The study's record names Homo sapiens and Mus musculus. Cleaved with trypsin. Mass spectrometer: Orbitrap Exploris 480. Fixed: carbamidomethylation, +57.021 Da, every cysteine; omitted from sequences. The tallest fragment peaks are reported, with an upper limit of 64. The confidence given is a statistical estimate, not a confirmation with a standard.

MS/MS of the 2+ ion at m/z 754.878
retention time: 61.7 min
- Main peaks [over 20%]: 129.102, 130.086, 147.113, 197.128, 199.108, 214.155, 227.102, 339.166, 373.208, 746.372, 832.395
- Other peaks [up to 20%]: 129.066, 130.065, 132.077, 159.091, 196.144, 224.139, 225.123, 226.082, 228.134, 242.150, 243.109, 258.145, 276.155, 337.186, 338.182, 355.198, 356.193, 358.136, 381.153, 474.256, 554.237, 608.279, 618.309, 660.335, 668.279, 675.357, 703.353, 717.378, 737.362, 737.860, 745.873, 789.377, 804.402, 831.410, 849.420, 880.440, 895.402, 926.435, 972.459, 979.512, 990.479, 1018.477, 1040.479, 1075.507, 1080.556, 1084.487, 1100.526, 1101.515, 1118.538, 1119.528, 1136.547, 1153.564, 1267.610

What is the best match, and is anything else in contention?
QLNLNHEWTPEK 99%

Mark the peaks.
129.102 is y1-H2O; 130.086 is y1-NH3; 147.113 is y1; 159.091 is Imm-W; 199.108 is int(TP); 214.155 is a2; 224.139 is b2-H2O; 225.123 is b2-NH3; 227.102 is int(PE); 228.134 is int(LN); 242.150 is b2; 258.145 is y2-H2O; 276.155 is y2; 338.182 is b3-H2O; 339.166 is b3-NH3; 355.198 is y3-H2O; 356.193 is b3; 373.208 is y3; 381.153 is int(NHE); 474.256 is y4; 554.237 is int(HEWT); 660.335 is y5; 703.353 is b6-NH3; 745.873 is precursor-H2O++; 746.372 is precursor-NH3++; 789.377 is y6; 831.410 is b7-H2O; 832.395 is b7-NH3; 849.420 is b7; 926.435 is y7; 1018.477 is b8-NH3; 1040.479 is y8; 1118.538 is b9-H2O; 1119.528 is b9-NH3; 1136.547 is b9; 1153.564 is y9; 1267.610 is y10
Apparently also in the isolation window: NQDATVYVGGLDEK, 2+, precursor 754.86. Ions: 243.109 is b2; 358.136 is b3; 618.309 is y6; 717.378 is y7; 880.440 is y8; 979.512 is y9; 1080.556 is y10